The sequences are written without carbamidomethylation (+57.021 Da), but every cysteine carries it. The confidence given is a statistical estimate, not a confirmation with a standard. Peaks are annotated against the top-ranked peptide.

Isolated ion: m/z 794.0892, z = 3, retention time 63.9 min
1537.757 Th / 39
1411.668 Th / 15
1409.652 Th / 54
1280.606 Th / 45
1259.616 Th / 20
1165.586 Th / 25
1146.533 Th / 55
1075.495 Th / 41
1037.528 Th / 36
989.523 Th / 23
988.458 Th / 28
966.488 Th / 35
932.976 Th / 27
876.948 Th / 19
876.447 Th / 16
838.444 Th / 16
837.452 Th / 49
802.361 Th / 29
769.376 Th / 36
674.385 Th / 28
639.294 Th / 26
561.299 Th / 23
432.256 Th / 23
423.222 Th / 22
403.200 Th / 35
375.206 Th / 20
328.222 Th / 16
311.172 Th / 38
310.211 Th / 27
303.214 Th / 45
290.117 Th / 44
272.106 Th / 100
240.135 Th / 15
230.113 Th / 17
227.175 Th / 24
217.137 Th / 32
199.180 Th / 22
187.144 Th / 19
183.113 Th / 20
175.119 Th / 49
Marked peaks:
mz,ion
175.119,y1
199.180,int. II-28
227.175,int. II
272.106,b3-18
290.117,b3
303.214,y2
310.211,int. ILT-18
328.222,int. ILT
375.206,a4
403.200,b4
432.256,y3
561.299,y4
674.385,y5
769.376,y12(2+)
837.452,y6
876.447,y14(2+)
876.948,y14(2+)+i
932.976,y15(2+)
966.488,y7
989.523,y16(2+)
1037.528,y8
1165.586,y9
1280.606,y10
1409.652,y11
1537.757,y12
Candidate: GTMIILTIKEDQAEYLEEKR, 99%
Modifications: none; Monoisotopic mass: 2379.2356 Da; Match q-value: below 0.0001; Protein: Histidine kinase/HSP90-like ATPase domain-containing protein (DPMN_094843, A0A9D4L5F0); Protein positions: 177-196; Precursor neutral mass: 2379.246 Da; Stretches of unproven order: G1-M3, T7-I8
Looks chimeric with: VTQLASSVYSEFEK [z=2] - y3 423.222, y5 639.294, y6 802.361, y8 988.458, y9 1075.495, y10 1146.533, y11 1259.616

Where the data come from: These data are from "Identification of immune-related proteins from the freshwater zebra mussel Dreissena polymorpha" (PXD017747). Sample organism: Dreissena polymorpha. Proteins were subjected to digestion with trypsin. Data acquired on Q Exactive HF.